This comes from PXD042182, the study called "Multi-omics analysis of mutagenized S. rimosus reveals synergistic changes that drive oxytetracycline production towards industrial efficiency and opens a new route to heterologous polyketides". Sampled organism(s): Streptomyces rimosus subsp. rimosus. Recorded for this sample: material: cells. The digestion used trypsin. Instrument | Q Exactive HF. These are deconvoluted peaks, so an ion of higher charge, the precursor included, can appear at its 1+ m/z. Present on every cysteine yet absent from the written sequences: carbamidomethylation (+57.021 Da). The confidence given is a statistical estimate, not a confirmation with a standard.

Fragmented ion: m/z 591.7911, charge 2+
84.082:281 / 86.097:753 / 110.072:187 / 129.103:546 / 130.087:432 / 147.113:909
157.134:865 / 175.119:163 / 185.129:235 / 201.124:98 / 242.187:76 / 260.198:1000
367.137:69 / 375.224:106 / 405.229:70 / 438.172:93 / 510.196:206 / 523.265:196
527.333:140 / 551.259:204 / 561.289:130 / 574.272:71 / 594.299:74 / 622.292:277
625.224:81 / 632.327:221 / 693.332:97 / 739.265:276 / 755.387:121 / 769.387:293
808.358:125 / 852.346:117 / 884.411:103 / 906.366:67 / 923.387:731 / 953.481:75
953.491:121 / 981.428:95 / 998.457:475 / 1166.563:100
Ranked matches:
* AINDHAADDIK [very high]
Modified residues: none | Elemental formula: C49H79N15O19 | Calculated monoisotopic mass: 1181.5677 Da | Cleavages seen: 9 of 10 | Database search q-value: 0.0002 | Precursor neutral mass: 1181.568 Da | Order taken from the database: A1-I2
Assigned peaks: 147.11 y(1); 260.20 y(2); 375.22 y(3); 561.29 y(5); 632.33 y(6); 769.39 y(7); 884.41 y(8); 998.46 y(9); 185.13 b(2); 551.26 b(5); 622.29 b(6); 693.33 b(7); 808.36 b(8); 923.39 b(9); 129.10 y(1)-H2O; 130.09 y(1)-NH3; 242.19 y(2)-H2O; 981.43 y(9)-NH3; 906.37 b(9)-NH3; 157.13 a(2); 523.27 a(5); 594.30 a(6); 367.14 NDH internal; 438.17 NDHA internal; 84.08 immonium K-NH3; 86.10 immonium L/I; 110.07 immonium H